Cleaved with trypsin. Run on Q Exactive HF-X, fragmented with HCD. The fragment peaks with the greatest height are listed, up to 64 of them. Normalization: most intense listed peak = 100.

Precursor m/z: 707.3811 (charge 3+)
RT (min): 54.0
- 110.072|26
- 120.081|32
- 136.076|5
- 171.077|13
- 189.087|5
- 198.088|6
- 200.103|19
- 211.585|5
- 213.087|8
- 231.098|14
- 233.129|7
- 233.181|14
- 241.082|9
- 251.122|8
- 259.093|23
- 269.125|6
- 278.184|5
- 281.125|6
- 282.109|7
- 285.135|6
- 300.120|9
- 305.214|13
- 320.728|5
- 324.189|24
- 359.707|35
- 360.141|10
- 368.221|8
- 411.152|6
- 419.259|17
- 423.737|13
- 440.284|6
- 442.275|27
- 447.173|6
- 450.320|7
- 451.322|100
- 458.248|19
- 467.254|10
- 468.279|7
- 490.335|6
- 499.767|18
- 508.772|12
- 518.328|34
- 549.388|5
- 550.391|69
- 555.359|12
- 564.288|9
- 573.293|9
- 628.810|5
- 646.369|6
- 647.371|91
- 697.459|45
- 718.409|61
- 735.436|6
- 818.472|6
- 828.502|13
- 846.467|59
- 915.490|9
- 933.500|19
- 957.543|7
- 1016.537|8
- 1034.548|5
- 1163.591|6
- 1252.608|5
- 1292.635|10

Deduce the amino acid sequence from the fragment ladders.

Charge 3+ and m/z 707.3811 put the neutral mass of the precursor at 2119.121 Da.

The y ladder begins at 19.018 (water plus a proton) and is read from the C-terminus:
y1 451.322: +432.304 = K(+304.21)
y2 550.391: +99.069 = V
y3 697.459: +147.068 = F
y4 828.502: +131.043 = M
y5 957.543: +129.041 = E
Last y ion to whole peptide (MH+): 1162.59 = a stretch of undetermined residues

b series, read from the N-terminus, starting from a proton (1.007):
b1 419.259: +418.252 = N with the terminal +304.21
b2 518.328: +99.069 = V
b3 647.371: +129.043 = E
b4 718.409: +71.038 = A
b5 846.467: +128.058 = Q
b6 933.500: +87.033 = S
b7 1034.548: +101.048 = T
b8 1163.591: +129.043 = E
b9 1292.635: +129.044 = E

Matched peptide: [TMTpro]-NVEAQSTEEMFVK[TMTpro]. Calculated mass: 2119.112 Da.

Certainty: secure, 99%
Assigned peaks: immonium F at 120.081, internal-ST-H2O at 171.077, internal-ST at 189.087, internal-AQ at 200.103, internal-TE-H2O at 213.087, internal-TE at 231.098, internal-EE-H2O at 241.082, internal-EE at 259.093, tag ion at 305.214, internal-TEE at 360.141, b1 at 419.259, internal-STEE at 447.173, y1 at 451.322, a2 at 490.335, b2 at 518.328, y2 at 550.391, b3 at 647.371, y3 at 697.459, b4 at 718.409, a5 at 818.472, y4 at 828.502, b5 at 846.467, b6-H2O at 915.490, b6 at 933.500, y5 at 957.543, b7-H2O at 1016.537, b7 at 1034.548, b8 at 1163.591, b9 at 1292.635